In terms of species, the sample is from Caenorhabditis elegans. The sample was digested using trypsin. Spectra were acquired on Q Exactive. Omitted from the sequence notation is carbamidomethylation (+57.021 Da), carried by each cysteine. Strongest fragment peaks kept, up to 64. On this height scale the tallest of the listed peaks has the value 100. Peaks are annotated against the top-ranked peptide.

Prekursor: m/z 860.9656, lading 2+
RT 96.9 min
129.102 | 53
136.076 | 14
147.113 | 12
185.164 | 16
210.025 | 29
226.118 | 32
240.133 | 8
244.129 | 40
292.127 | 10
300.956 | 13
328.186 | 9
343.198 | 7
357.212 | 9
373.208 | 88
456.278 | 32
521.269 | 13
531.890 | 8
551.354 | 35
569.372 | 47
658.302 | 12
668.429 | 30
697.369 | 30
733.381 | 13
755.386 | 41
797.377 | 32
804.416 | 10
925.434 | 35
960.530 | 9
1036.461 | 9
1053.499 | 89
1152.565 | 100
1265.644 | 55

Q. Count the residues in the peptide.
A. Residues: 15.

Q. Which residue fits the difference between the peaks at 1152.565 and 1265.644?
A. The gap equals 113.079 and corresponds to leucine or isoleucine (L/I), which has a residue mass of 113.084.

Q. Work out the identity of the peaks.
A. a2 185.164, int DK 244.129, b3 328.186, int VDK 343.198, int DKL 357.212, b4 456.278, y5 521.269, b5-18 551.354, b5 569.372, b6 668.429, y12^2 697.369, y7 797.377, y14^2 804.416, y8 925.434, y9-17 1036.461, y9 1053.499, y10 1152.565, y11 1265.644

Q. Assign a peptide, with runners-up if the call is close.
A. IVDKLVQQFESASTR, probability 99%

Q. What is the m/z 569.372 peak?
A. The signal at m/z 569.372 is annotated b5: the first 5 residues (IVDKL), charge 1+.

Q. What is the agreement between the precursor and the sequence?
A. From the calculated m/z, 860.9651, an error of +0.6 ppm follows.